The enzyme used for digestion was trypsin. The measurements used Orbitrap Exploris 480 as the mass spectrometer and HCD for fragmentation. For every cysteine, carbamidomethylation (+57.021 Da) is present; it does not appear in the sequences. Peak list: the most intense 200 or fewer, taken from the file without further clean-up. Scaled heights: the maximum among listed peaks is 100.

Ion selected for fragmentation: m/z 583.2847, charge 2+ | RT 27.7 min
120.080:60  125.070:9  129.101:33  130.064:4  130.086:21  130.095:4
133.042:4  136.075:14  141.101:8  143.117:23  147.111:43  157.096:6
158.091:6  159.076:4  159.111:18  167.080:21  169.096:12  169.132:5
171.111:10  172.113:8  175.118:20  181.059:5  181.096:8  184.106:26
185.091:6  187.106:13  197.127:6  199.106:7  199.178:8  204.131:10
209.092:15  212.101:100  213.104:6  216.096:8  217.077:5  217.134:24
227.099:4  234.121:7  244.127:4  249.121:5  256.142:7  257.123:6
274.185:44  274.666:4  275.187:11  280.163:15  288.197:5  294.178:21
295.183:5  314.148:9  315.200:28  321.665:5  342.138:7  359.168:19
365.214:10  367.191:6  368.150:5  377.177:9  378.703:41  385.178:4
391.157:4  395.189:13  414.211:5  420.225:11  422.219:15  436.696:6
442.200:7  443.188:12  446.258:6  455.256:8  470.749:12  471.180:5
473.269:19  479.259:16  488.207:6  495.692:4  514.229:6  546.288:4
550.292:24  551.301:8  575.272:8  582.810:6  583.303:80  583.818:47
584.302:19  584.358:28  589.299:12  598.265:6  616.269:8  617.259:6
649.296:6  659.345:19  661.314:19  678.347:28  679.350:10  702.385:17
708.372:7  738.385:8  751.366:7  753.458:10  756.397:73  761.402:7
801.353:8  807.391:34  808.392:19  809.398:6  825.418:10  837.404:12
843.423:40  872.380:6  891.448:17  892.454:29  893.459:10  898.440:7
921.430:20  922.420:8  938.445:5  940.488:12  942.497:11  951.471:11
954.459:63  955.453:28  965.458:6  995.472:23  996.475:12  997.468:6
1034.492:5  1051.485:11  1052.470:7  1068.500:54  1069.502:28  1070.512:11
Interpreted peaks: 147.111: y(1), 294.178: y(2), 365.214: y(3), 479.259: y(4), 550.292: y(5), 678.347: y(6), 807.391: y(7), 954.459: y(8), 1068.500: y(9), 212.101: b(2), 359.168: b(3), 488.207: b(4), 616.269: b(5), 872.380: b(8), 129.101: y(1)-H2O, 130.086: y(1)-NH3, 342.138: b(3)-NH3, 471.180: b(4)-NH3, 184.106: a(2), 257.123: int(ANA), 385.178: int(QANA), 391.157: int(NFE), 120.080: immonium F, 213.104: b(2) isotope, 295.183: y(2) isotope, 679.350: y(6) isotope, 808.392: y(7) isotope, 809.398: y(7) 2nd isotope, 1069.502: y(9) isotope, 1070.512: y(9) 2nd isotope
Candidate: PNFEQANAFK
Assignment confidence: very strong
Modifications: none
Monoisotopic mass: 1164.5564 Da
Precursor mass error: -1.3 ppm
Measured neutral mass: 1164.555 Da
Order taken from the database: none